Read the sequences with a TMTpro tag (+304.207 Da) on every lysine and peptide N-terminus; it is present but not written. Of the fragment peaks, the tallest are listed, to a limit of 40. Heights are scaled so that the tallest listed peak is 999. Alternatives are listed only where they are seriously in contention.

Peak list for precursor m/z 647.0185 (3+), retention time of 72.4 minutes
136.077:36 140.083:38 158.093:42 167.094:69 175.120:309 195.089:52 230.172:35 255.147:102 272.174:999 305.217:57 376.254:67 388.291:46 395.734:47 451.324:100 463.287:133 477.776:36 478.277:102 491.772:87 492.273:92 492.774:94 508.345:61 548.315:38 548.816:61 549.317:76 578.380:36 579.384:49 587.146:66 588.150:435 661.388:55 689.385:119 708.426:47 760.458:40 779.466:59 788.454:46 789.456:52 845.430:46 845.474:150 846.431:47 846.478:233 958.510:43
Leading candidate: ASPEVGHLLSQEDPR, 99%
Modified residues: only the fixed ones; Calculated monoisotopic mass: 1938.0131 Da; Error: +10.6 ppm; Protein match: Serine/threonine-protein kinase LMTK1 (Aatk, Q80YE4); Position in protein: 717-731; Measured neutral mass: 1938.034 Da; Residues the ladder does not order: P3-E4, L9-D13
Ion assignments: 158.09 y1-NH3 | 167.09 int GH-CO | 175.12 y1 | 195.09 int GH | 255.15 y2-NH3 | 272.17 y2 | 305.22 cleaved tag | 376.25 b1 | 463.29 b2 | 491.77 b7++ | 492.27 b7++ 13C | 492.77 b7++ 13C2 | 548.32 b8++ | 661.39 a4 | 689.39 b4 | 760.46 a5 | 788.45 b5 | 845.47 b6

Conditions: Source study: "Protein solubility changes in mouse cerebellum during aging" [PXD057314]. The sample was obtained from Mus musculus. Recorded for this sample: run type: fraction series; material: cerebellum; fraction: 54. Protease: trypsin. Fragmentation was carried out by HCD, with Orbitrap Exploris 480 as the instrument.